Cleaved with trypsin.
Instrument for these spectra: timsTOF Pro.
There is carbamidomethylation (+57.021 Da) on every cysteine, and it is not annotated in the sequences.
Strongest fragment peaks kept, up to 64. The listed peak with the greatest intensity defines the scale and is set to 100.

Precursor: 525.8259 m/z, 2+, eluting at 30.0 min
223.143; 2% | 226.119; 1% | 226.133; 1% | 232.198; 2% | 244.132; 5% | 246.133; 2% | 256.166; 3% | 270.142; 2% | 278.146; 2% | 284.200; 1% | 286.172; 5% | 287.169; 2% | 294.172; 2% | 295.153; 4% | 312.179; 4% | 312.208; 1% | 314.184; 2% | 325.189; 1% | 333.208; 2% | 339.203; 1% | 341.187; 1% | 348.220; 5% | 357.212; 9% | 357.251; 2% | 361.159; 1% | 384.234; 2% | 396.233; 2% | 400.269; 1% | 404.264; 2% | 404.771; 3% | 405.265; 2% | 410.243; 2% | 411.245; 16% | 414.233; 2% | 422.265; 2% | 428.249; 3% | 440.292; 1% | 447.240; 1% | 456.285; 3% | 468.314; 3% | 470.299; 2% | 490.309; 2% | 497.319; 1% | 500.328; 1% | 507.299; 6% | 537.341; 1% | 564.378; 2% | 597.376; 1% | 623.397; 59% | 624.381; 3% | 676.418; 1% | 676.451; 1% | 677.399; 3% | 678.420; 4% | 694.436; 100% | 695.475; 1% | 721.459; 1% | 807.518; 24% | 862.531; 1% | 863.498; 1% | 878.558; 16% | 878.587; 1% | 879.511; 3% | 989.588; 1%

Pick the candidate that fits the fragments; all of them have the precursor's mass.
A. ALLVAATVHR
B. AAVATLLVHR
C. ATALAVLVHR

C, sequence ATALAVLVHR.

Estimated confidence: high
Annotation:
y6	694.44
y5	623.40
y7	807.52
y3	411.25
y8	878.56
b4	357.21
y4-NH3	507.30
b3	244.13
y2-NH3	295.15
y2	312.18
y6-NH3	677.40
b5	428.25
int(ALA)	256.17
b5-H2O	410.24
y7 2+	404.26
y9 2+	490.31
b4-H2O	339.20
b8-H2O	721.46
b3-H2O	226.12
y5 2+	312.21